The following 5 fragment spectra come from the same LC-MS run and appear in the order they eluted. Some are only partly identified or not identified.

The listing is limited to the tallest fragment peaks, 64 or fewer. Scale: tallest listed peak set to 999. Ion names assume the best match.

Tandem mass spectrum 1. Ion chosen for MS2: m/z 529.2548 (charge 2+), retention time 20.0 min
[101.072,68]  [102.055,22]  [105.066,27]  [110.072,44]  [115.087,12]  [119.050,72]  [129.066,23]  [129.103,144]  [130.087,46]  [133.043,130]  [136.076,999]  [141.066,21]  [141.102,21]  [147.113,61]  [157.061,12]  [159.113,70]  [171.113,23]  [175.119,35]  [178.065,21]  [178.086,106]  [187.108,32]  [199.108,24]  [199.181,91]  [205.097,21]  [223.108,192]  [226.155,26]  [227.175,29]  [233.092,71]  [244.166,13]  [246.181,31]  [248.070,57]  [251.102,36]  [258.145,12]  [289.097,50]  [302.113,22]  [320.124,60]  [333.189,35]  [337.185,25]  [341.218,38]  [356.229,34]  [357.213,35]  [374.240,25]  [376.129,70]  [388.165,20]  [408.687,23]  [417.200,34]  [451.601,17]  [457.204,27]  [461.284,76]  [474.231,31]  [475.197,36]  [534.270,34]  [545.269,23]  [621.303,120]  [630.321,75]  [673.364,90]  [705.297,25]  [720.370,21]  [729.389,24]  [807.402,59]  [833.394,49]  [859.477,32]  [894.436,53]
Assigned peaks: y1 (147.11), y2 (246.18), y3 (374.24), y4 (534.27), y5 (621.30), y6 (720.37), y7 (807.40), y8 (894.44), b2 (251.10), y1-H2O (129.10), y1-NH3 (130.09), y3-H2O (356.23), y3-NH3 (357.21), b2-H2O (233.09), b3-H2O (320.12), a2 (223.11), internal SV-CO (159.11), internal SV (187.11), internal SC[Carbamidomethyl] (248.07), internal C[Carbamidomethyl]Q (289.10), internal SC[Carbamidomethyl]Q (376.13), internal C[Carbamidomethyl]QV (388.17), internal VSC[Carbamidomethyl]Q (475.20), immonium Q (101.07), immonium C(cam) (133.04), immonium Y (136.08)
Call: YSSVSC[Carbamidomethyl]QVK 0.99
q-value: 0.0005; Observed mass: 1056.495 Da

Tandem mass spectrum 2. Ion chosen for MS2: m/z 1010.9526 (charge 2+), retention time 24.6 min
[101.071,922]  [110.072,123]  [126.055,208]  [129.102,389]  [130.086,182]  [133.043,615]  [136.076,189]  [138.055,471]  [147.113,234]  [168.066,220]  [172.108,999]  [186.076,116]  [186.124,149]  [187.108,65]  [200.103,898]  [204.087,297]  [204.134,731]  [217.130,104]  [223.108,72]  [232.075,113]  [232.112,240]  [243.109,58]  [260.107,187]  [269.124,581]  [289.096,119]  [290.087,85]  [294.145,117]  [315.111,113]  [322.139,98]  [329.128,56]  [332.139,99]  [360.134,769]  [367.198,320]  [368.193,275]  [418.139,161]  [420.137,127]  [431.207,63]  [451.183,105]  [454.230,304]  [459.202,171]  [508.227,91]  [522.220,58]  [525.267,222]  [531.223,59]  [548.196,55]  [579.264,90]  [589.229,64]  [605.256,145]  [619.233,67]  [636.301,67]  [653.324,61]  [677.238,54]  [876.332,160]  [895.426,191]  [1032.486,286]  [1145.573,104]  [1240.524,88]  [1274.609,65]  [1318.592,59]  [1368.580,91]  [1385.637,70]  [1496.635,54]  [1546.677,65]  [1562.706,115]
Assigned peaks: y1 (147.11), y2 (204.13), y3 (367.20), y4 (454.23), y5 (525.27), y6 (653.32), y8 (895.43), y9 (1032.49), y10 (1145.57), y11 (1274.61), y13 (1562.71), b2 (200.10), b3 (360.13), b4 (459.20), b5 (619.23), b7 (876.33), b10 (1240.52), b11 (1368.58), b12 (1496.64), y1-H2O (129.10), y1-NH3 (130.09), y2-H2O (186.12), y2-NH3 (187.11), y6-NH3 (636.30), y12-NH3 (1385.64), a1 (101.07), a2 (172.11), a3 (332.14), a4 (431.21), internal AC[Carbamidomethyl] (232.08), internal C[Carbamidomethyl]V-CO (232.11), internal NQ (243.11), internal C[Carbamidomethyl]V (260.11), internal C[Carbamidomethyl]Q (289.10), internal ASY (322.14), internal C[Carbamidomethyl]QE (418.14), internal C[Carbamidomethyl]VC[Carbamidomethyl] (420.14), internal HNQQ (508.23), internal C[Carbamidomethyl]QEL (531.22), internal C[Carbamidomethyl]VC[Carbamidomethyl]Q (548.20), immonium H (110.07), immonium C(cam) (133.04), immonium Y (136.08)
Call: [Carbamidomethyl]-AAC[Carbamidomethyl]VC[Carbamidomethyl]QELHNQQASYGK 0.75
Observed mass: 2019.891 Da

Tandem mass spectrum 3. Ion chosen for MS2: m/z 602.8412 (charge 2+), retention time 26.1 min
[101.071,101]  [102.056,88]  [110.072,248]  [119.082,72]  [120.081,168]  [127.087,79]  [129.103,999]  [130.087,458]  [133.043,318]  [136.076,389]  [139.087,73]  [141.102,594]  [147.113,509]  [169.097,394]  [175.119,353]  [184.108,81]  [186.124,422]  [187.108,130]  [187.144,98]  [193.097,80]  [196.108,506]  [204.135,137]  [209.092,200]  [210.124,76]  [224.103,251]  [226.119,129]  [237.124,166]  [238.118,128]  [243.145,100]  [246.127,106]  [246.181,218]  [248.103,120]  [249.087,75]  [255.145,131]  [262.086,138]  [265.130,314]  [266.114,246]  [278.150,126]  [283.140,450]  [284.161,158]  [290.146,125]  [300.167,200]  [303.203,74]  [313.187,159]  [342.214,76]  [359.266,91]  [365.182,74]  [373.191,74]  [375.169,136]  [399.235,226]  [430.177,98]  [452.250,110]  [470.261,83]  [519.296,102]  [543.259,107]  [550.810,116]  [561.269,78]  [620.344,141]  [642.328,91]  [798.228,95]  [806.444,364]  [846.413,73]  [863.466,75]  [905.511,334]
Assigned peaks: y1 (147.11), y2 (246.18), y3 (359.27), y4 (519.30), y5 (620.34), y7 (806.44), y8 (905.51), b2 (300.17), b3 (399.24), b7 (846.41), y1-H2O (129.10), y1-NH3 (130.09), b2-NH3 (283.14), internal C[Carbamidomethyl]LV (373.19), internal TC[Carbamidomethyl]L (375.17), immonium C(cam) (133.04)
Call: [Carbamidomethyl]-NKVSVTC[Carbamidomethyl]LVK 0.55 or NK[Carbamidomethyl]VSVTC[Carbamidomethyl]LVK 0.20
Observed mass: 1203.668 Da

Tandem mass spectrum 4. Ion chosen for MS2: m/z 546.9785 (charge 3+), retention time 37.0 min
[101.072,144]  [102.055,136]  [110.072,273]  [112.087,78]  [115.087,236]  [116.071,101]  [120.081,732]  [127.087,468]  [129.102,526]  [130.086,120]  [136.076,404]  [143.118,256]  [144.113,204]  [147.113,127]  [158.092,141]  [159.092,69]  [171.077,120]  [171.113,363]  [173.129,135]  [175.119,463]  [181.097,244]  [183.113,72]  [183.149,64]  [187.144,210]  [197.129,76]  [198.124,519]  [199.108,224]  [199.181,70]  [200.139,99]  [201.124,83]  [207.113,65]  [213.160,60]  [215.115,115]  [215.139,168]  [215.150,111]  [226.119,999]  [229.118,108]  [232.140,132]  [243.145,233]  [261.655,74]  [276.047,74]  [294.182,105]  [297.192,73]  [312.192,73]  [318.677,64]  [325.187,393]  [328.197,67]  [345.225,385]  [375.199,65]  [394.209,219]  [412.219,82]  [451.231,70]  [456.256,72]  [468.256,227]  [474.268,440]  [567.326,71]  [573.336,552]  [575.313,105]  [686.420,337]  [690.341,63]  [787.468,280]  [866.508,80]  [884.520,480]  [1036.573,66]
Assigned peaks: y1 (175.12), y2 (232.14), y3 (345.23), y4 (474.27), y5 (573.34), y6 (686.42), y7 (787.47), y8 (884.52), b2 (243.15), b4 (468.26), b5 (567.33), y1-NH3 (158.09), y2-NH3 (215.12), y3-NH3 (328.20), y4-H2O (456.26), y8-H2O (866.51), b2-NH3 (226.12), b4-NH3 (451.23), b6-H2O 2+ (318.68), a1 (144.11), a2 (215.15), internal IG-CO (143.12), internal IG (171.11), internal TP-H2O (181.10), internal TL-CO (187.14), internal TL-H2O (197.13), internal TP (199.11), internal VE-CO (201.12), internal LV (213.16), internal TL (215.14), internal VE (229.12), internal PTL-H2O (294.18), internal PTL (312.19), internal PQV (325.19), internal PQVS (412.22), immonium Q (101.07), immonium E (102.06), immonium R-NH3 (112.09)
Call: [Carbamyl]-KAPQVSTPTLVEIGR 0.55
Observed mass: 1637.914 Da

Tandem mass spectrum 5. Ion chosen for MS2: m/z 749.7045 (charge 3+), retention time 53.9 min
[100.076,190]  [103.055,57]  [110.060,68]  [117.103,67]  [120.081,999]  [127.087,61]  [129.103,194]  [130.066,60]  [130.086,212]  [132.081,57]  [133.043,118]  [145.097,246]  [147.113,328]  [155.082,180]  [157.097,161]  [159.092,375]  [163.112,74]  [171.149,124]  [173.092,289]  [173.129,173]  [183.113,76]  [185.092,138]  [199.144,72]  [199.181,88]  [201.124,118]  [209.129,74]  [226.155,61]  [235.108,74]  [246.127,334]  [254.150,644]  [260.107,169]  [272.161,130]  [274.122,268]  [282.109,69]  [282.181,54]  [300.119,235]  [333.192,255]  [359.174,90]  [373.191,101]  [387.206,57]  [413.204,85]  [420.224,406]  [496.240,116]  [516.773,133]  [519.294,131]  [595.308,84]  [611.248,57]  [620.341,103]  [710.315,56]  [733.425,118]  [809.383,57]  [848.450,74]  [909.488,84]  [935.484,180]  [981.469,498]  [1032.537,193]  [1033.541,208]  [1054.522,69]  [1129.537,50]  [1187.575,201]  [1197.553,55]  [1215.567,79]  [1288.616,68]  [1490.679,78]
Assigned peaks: y1 (147.11), y2 (333.19), y3 (420.22), y4 (519.29), y5 (620.34), y6 (733.43), y7 (848.45), y8 (935.48), y9 (1032.54), y9 2+ (516.77), y13 (1490.68), b2 (173.09), b3 (272.16), b9 (981.47), b11 (1215.57), y1-H2O (129.10), y1-NH3 (130.09), b2-H2O (155.08), b3-H2O (254.15), b11-H2O (1197.55), a2 (145.10), a11 (1187.58), internal SP-CO (157.10), internal VV-CO (171.15), internal TV-CO (173.13), internal TV-H2O (183.11), internal SP (185.09), internal VV (199.14), internal TV (201.12), internal FS (235.11), internal C[Carbamidomethyl]L-CO (246.13), internal VC[Carbamidomethyl] (260.11), internal C[Carbamidomethyl]L (274.12), internal PSD-H2O (282.11), internal PSD (300.12), internal VVC[Carbamidomethyl] (359.17), internal VC[Carbamidomethyl]L (373.19), internal C[Carbamidomethyl]LI (387.21), internal PSDL (413.20), immonium F (120.08), immonium C(cam) (133.04), immonium W (159.09), y9 M+1 (1033.54)
Call: ATVVC[Carbamidomethyl]LISDFSPSDLTVSWK, carrying a sodium ion in place of a proton (+21.982 Da) at an undetermined site 0.90
Observed mass: 2246.092 Da

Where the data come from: Taxon: Equus caballus. Experimental condition: material: synovial fluid; extract: native (no depletion). Cleavage enzyme: trypsin. Measured on Q Exactive.